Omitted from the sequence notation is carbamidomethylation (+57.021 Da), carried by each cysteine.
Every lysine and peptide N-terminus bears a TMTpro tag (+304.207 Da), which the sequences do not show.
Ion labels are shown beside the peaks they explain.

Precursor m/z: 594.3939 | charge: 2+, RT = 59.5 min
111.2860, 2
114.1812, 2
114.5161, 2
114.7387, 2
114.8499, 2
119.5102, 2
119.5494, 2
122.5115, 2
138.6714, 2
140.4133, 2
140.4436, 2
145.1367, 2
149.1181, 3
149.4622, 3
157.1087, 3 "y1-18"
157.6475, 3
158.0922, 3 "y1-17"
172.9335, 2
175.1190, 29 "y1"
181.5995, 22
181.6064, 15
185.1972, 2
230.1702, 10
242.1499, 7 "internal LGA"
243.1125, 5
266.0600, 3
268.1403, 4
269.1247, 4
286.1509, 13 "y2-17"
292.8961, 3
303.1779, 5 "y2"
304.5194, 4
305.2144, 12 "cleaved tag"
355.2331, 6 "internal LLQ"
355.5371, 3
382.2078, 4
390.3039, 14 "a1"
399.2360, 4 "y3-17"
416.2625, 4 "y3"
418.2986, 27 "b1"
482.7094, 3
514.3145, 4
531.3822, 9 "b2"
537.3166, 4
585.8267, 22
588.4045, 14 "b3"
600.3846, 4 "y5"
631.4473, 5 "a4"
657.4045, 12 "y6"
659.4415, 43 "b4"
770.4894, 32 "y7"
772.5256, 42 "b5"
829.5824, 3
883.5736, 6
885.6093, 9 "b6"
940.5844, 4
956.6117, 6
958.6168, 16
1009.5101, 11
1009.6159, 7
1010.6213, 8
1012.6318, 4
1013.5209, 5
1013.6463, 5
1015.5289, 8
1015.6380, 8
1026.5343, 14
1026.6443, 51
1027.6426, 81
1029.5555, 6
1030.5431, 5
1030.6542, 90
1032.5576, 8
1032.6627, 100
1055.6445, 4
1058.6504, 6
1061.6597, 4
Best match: ILGALLQR
Posterior probability: 99%
Modifications: only the fixed ones | Formula: C48[13C]7H99N13[15N]2O13 | Monoisotopic mass: 1186.7722 Da | Matched intensity: 33% | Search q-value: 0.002 | Protein: N-acylglucosamine 2-epimerase (Renbp, P82343) | Location: 393-400 | Organism: Mus musculus | Cleavage: one end was not made by the enzyme | Order not shown by the fragments: none

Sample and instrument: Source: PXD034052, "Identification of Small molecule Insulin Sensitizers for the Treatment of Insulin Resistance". The sample material stems from Mus musculus. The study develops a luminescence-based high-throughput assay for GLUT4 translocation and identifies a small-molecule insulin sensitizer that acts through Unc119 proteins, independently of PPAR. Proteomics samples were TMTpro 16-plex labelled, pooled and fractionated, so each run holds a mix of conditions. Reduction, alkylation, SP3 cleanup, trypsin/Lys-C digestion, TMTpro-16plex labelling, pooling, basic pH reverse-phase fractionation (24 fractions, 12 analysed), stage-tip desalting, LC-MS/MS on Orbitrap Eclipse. The sample: multiplex: pooled TMTpro-16plex channels of mixed experimental conditions. Cleavage enzyme: trypsin. Fragmentation was carried out by HCD, with Orbitrap Eclipse as the instrument.